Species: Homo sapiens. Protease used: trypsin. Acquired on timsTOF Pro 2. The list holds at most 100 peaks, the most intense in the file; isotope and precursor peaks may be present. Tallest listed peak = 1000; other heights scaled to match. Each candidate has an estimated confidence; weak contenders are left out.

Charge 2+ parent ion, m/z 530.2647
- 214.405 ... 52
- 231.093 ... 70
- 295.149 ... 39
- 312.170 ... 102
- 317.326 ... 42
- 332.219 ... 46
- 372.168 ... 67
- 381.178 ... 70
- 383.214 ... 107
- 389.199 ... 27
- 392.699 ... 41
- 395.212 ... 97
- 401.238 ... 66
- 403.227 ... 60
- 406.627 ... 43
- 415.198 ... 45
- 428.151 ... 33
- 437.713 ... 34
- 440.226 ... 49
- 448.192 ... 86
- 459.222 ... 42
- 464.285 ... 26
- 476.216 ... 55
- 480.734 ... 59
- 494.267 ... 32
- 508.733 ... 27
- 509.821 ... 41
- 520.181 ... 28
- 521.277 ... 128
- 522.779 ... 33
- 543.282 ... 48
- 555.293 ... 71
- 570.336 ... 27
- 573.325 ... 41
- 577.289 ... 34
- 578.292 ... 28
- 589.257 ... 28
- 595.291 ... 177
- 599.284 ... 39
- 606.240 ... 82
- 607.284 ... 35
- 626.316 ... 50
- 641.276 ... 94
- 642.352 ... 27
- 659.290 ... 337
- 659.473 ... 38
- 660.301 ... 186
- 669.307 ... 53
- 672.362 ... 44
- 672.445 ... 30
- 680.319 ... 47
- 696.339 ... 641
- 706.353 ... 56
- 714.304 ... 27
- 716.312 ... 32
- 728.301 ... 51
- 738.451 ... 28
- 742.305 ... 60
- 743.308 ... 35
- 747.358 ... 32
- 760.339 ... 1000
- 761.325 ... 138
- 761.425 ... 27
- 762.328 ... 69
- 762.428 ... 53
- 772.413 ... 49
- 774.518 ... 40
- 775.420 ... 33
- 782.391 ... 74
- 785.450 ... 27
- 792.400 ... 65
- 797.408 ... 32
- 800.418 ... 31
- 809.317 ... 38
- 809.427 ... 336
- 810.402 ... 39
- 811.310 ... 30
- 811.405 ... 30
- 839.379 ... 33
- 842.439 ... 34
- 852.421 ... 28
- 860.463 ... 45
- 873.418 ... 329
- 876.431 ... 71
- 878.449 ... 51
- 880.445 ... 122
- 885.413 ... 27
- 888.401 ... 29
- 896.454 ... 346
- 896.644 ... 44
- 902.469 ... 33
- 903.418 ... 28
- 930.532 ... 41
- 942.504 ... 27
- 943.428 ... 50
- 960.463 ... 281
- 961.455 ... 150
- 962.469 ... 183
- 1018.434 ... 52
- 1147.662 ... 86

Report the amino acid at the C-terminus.
Residue: arginine (R).

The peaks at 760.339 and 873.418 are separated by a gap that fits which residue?
gap=113.079; residue=leucine or isoleucine (L/I); residue mass=113.084

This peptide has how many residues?
The peptide is 9 residues long.

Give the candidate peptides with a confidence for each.
- VSITEAM[Oxidation]HR, probability 0.99

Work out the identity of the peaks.
- 295.149: y(2)-17
- 372.168: y(6)-17(2+)
- 395.212: y(3)-64
- 401.238: b(4)
- 459.222: y(3)
- 480.734: y(8)(2+)
- 595.291: y(5)-64
- 641.276: y(5)-18
- 659.290: y(5)
- 696.339: y(6)-64
- 760.339: y(6)
- 809.427: y(7)-64
- 873.418: y(7)
- 885.413: b(8)
- 896.454: y(8)-64
- 943.428: y(8)-17
- 960.463: y(8)